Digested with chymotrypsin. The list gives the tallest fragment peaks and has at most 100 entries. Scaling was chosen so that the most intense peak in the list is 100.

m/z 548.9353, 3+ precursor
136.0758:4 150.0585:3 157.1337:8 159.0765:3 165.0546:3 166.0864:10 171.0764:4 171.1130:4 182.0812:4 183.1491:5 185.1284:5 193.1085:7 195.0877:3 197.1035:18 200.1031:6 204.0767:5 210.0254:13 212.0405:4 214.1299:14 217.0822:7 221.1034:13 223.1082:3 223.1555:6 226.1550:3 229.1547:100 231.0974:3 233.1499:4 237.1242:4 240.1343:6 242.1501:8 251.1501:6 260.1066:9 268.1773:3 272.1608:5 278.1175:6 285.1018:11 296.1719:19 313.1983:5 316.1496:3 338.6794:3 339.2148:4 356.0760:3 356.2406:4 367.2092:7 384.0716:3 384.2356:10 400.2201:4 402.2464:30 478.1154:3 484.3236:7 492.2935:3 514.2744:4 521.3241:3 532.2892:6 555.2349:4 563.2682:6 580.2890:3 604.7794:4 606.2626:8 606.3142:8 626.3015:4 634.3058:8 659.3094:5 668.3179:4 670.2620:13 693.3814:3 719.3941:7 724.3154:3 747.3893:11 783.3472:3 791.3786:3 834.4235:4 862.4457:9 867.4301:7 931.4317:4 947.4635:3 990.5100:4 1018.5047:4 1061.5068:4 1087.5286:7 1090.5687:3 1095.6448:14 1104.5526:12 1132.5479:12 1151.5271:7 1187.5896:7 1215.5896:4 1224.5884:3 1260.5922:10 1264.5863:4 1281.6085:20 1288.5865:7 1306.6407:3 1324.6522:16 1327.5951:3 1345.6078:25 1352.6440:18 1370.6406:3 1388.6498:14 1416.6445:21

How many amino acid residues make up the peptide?
15 residues long.

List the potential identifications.
HM[Oxidation]NGVDIPRDHGAPL
Confidence: 0.99

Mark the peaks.
ion	m/z
y2	229.1547
y8	862.4457
y10	1090.5687
b2	285.1018
b5	555.2349
b5^2	278.1175
b6	670.2620
b7	783.3472
b10	1151.5271
b11	1288.5865
b12	1345.6078
b13	1416.6445
y7-H2O	747.3893
b2-CH4SO	221.1034
b6-CH4SO	606.2626
b10-CH4SO	1087.5286
b11-CH4SO	1224.5884
b12-CH4SO	1281.6085
b12-H2O	1327.5951
b13-CH4SO	1352.6440
a11	1260.5922
a13	1388.6498
internal PRDHG	563.2682
internal PRDHGA	634.3058

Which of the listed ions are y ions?
y2, y8 and y10.

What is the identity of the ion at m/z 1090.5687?
Assignment for m/z 1090.5687: y10, i.e. the last 10 residues (DIPRDHGAPL), charge 1+.

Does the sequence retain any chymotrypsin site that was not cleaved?
No site was missed.

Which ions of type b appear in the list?
b2, b5, b6, b7, b10, b11, b12 and b13.